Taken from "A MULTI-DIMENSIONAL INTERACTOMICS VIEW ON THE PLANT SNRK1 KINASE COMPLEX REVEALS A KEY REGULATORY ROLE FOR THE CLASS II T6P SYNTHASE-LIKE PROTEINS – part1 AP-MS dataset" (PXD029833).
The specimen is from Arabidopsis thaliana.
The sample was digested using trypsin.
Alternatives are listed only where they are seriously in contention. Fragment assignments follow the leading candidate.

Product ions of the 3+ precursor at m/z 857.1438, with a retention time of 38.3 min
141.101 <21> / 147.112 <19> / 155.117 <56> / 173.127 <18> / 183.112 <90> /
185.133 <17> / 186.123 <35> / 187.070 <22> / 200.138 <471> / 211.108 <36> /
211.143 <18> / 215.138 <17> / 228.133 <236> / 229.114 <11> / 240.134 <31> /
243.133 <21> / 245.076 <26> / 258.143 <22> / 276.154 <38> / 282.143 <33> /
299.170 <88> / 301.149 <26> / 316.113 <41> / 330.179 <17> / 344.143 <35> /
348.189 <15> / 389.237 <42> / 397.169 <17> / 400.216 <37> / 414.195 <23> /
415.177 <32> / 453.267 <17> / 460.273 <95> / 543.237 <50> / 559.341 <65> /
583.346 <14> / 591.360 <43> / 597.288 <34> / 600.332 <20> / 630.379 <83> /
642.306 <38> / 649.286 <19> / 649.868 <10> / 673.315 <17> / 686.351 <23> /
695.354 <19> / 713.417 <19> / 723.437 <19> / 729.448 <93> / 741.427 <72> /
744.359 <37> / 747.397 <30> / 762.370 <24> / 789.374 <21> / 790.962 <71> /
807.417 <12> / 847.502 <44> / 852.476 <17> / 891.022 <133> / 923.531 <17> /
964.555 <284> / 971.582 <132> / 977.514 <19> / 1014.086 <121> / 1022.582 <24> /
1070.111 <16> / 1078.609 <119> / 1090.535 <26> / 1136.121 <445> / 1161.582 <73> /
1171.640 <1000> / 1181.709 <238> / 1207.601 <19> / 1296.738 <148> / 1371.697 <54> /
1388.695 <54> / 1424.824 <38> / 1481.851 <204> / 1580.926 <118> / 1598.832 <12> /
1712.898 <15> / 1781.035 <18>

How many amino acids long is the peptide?
Residues: 24.

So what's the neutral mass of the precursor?
Take the m/z, subtract 1.00728, multiply what remains by 3, and you get 2568.410 Da.

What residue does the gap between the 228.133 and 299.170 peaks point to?
With a residue mass of 71.037, alanine (A) matches the gap of 71.037.

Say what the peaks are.
y1 (147.112), y2 (276.154), y3 (389.237), y4 (460.273), y5 (559.341), y6 (630.379), y7 (729.448), y11 (1181.709), y11++ (591.360), y12 (1296.738), y13 (1424.824), y14 (1481.851), y14++ (741.427), y15 (1580.926), y15++ (790.962), y16++ (847.502), y17 (1781.035), y17++ (891.022), y18++ (964.555), y19++ (1014.086), y20++ (1078.609), y21++ (1136.121), y22++ (1171.640), b2 (228.133), b3 (299.170), b4 (414.195), b5 (543.237), b6 (642.306), b7 (789.374), b13 (1388.695), b15 (1598.832), y2-H2O (258.143), b2-NH3 (211.108), b3-NH3 (282.143), b4-NH3 (397.169), a2 (200.138), internal GK (186.123), internal AD (187.070), internal PL (211.143), internal IE-CO (215.138), internal IE (243.133), internal DE (245.076), internal GKD (301.149), internal ADE (316.113), internal FSI-H2O (330.179), internal DEV (344.143), internal FSI (348.189), internal VGKD (400.216), internal ADEV (415.177), internal PLIE (453.267)

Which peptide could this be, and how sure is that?
NLADEVFSIVGKDPLIEVAVALEK
Conf.: 99%
Also possible: none in contention

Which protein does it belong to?
Citrate synthase 3, peroxisomal (CSY3, Q9SJH7), residues 373 to 396; the same sequence is also encoded elsewhere (other genes: 2).

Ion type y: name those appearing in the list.
y1, y2, y3, y4, y5, y6, y7, y11, y12, y13, y14, y15, y16, y17, y18, y19, y20, y21 and y22.

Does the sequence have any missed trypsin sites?
1 missed: after K12.